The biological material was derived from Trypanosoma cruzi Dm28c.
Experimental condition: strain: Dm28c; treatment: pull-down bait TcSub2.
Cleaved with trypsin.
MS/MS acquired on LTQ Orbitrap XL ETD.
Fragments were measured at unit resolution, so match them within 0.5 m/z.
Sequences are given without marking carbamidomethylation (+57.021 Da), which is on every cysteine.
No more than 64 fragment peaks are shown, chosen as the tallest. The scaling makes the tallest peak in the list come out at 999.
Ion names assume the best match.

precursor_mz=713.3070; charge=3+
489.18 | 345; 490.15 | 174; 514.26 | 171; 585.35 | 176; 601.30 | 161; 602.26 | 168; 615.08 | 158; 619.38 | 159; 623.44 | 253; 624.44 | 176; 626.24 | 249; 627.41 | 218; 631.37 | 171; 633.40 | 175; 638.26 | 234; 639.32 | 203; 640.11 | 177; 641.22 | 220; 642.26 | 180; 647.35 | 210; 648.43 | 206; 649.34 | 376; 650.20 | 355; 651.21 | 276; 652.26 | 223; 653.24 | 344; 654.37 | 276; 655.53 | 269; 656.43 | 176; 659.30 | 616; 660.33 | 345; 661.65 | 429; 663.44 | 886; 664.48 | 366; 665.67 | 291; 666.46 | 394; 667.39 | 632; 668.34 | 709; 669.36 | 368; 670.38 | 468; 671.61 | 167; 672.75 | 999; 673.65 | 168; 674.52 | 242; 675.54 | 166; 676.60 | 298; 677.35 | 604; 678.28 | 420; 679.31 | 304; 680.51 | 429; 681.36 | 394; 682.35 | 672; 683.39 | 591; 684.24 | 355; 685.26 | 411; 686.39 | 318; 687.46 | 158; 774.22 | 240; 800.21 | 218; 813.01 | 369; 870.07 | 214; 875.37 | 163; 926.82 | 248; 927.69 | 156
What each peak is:
- y_4, 489.18
- y_5 +L, 602.26
- y_6 +G, 659.30
- y_7 +D, 774.22
- y_8 +T, 875.37
- y_13 2+, 672.75
- y_16 2+ +GSH, 813.01
- y_17 2+ +N, 870.07
- y_18 2+ +N, 926.82
- b_5, 514.26
- b_7-NH3 or y_6-H2O, 641.22
- y_6 M+1, 660.33
Top hit: GNNNNGSHPAGNETDGLCPGR (near certain)
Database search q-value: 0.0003
Measured neutral mass: 2136.899 Da
Residues the ladder does not order: G1-N3, G6-H8, P9-E13, C18-R21